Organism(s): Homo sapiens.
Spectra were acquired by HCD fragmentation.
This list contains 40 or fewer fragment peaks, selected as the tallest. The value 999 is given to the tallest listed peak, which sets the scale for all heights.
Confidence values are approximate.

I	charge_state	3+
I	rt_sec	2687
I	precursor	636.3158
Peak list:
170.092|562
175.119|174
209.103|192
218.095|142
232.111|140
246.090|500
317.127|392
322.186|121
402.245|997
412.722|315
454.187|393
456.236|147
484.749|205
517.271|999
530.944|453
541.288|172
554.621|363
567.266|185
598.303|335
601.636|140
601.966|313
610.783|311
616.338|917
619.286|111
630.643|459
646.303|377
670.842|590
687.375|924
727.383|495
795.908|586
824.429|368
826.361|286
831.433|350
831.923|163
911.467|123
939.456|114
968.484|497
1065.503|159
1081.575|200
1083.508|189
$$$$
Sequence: NMAHLC[Carbamidomethyl]VIGSHAVN[Deamidated]GVAR (prob. 0.99)
Formula: C79H131N27O24S2
Error: -2.4 ppm
Share of listed intensity explained: 90%
Backbone bonds with an ion: 14 of 17
Measured neutral mass: 1905.926 Da
Assigned peaks: y1 (175.119); internal-AH (209.103); a2 (218.095); b2 (246.090); b3 (317.127); internal-AHL (322.186); y4 (402.245); y8^2 (412.722); b4 (454.187); y9^2 (456.236); y10^2 (484.749); y5 (517.271); y15^3 (530.944); y11^2 (541.288); y16^3 (554.621); b5 (567.266); y17^3 (598.303); b11^2 (610.783); y6 (616.338); precursor-NH3^3 (630.643); b12^2 (646.303); y13^2 (670.842); y7 (687.375); y14^2 (727.383); y15^2 (795.908); y8 (824.429); b7 (826.361); y16^2 (831.433); y9 (911.467); b8 (939.456); y10 (968.484); b10-H2O (1065.503); y11 (1081.575); b10 (1083.508)